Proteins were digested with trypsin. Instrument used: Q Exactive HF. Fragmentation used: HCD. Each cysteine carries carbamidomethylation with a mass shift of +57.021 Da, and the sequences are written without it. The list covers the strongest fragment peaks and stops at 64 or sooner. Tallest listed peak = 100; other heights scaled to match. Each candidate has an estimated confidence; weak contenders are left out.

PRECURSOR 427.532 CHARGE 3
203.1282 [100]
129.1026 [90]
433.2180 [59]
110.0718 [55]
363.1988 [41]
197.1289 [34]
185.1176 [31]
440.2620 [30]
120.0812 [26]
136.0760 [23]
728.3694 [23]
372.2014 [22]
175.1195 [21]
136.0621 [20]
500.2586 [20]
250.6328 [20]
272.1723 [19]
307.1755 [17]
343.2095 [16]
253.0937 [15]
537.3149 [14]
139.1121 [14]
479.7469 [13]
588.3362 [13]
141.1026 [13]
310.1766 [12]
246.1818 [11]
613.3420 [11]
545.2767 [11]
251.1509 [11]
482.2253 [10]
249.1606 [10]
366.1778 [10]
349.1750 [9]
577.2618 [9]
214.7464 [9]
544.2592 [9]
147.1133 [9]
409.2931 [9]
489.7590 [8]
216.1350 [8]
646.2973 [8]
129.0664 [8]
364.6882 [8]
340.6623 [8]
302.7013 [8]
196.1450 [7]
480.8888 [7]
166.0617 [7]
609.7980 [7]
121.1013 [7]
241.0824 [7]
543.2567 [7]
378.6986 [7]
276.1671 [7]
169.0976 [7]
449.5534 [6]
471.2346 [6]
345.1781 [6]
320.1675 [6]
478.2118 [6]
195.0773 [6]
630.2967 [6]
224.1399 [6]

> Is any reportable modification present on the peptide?
Yes, as follows: cyclisation to pyroglutamate on the N-terminus and phosphorylation on S6.

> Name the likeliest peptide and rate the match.
(-17.03)-QLTNHS(+79.97)PPAPR
How sure: confident

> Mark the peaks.
- 175.1195: y1+
- 272.1723: y2+
- 343.2095: y3+
- 440.2620: y4+
- 537.3149: y5+
- 478.2118: y8++
- 372.2014: y7-H3PO4++
- 479.7469: y9-H3PO4++
- 646.2973: b6-H3PO4+
- 197.1289: a2+
- 110.0718: immonium H
Probably mixed in: SKEEQELHDIHSTR, charge 4, m/z 427.96; its peaks: b2+ 216.1350, y2+ 276.1671, b3+ 345.1781, y3+ 363.1988, y4+ 500.2586, y5+ 613.3420, y6+ 728.3694